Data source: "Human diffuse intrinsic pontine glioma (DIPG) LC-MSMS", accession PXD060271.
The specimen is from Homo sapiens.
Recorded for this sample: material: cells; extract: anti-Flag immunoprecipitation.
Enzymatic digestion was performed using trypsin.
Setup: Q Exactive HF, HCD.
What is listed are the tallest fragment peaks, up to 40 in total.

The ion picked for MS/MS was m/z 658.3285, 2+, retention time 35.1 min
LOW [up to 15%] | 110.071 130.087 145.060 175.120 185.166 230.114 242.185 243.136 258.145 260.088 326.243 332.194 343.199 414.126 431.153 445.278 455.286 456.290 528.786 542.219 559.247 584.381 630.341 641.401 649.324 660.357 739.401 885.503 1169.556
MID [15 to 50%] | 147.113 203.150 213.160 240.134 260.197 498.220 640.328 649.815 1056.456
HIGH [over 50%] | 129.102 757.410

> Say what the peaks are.
147.11: y1+
260.20: y2+
660.36: y6+
757.41: y7+
885.50: y8+
528.79: y10++
145.06: b2+
260.09: b3+
431.15: b5+
559.25: b6+
1056.46: b11+
129.10: y1-H2O+
130.09: y1-NH3+
242.19: y2-H2O+
739.40: y7-H2O+
414.13: b5-NH3+
542.22: b6-NH3+
649.32: p-H2O++
649.82: p-NH3++
498.22: int(PPSTD)

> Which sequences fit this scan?
SGN(deam)GNKPPSTDLK
Certainty: very strong
Lower-ranked matches: none

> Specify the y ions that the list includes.
y1, y2, y6, y7, y8 and y10.